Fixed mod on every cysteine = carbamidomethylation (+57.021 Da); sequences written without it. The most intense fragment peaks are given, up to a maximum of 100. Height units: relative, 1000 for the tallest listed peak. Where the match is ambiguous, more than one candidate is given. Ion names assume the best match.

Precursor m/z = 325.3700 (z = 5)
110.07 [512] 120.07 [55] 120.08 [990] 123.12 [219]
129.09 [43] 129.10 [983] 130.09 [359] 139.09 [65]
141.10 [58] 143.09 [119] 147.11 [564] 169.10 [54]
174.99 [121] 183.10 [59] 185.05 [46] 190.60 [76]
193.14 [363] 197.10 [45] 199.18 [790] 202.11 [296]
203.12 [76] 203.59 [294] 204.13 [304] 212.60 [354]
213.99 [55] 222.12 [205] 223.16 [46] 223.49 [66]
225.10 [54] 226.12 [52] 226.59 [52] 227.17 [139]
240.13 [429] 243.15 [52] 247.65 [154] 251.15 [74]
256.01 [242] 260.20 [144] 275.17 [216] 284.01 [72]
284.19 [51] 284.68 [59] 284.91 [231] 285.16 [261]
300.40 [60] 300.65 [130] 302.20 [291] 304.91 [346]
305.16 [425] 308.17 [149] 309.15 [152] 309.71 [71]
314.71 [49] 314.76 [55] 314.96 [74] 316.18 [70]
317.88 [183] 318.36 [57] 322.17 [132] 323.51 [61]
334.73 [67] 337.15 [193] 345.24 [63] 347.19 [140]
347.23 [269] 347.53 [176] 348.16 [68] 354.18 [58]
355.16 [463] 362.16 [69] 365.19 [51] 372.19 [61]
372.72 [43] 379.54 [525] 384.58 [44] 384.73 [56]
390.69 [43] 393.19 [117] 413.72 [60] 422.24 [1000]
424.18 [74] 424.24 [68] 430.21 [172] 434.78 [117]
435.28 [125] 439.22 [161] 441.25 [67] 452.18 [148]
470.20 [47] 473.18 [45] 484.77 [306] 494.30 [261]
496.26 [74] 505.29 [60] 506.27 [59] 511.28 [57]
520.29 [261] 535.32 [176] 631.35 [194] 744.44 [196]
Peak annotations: 120.08 [imm F], 129.10 [y1-H2O], 147.11 [y1], 379.54 [y10(3+)], 110.07 [imm H], 355.16 [b3-H2O], 240.13 [b2-H2O], 130.09 [y1-NH3], 484.77 [y8(2+)], 347.23 [y3], 494.30 [y4], 520.29 [y9(2+)], 744.44 [y6], 631.35 [y5], 347.53 [y9(3+) 13C], 247.65 [y4(2+)], 260.20 [y2], 347.19 [y9(3+)], 393.19 [internal-PASH], 316.18 [y5(2+)], 441.25 [y7(2+)], 323.51 [y8(3+)], 506.27 [internal-PASHL], 511.28 [y9-H2O(2+)], 372.72 [y6(2+)]
First choice: EKDNPASHLHFSIK - 0.90
PTMs: none
Molecular formula: C72H111N21O22
Error: -4.7 ppm
Matched intensity: 41%
Organism: Homo sapiens
Observed mass: 1621.814 Da
Stretches of unproven order: E1-N4

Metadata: The origin of the sample is Homo sapiens. The proteins had been digested by trypsin. Fragmentation used: HCD.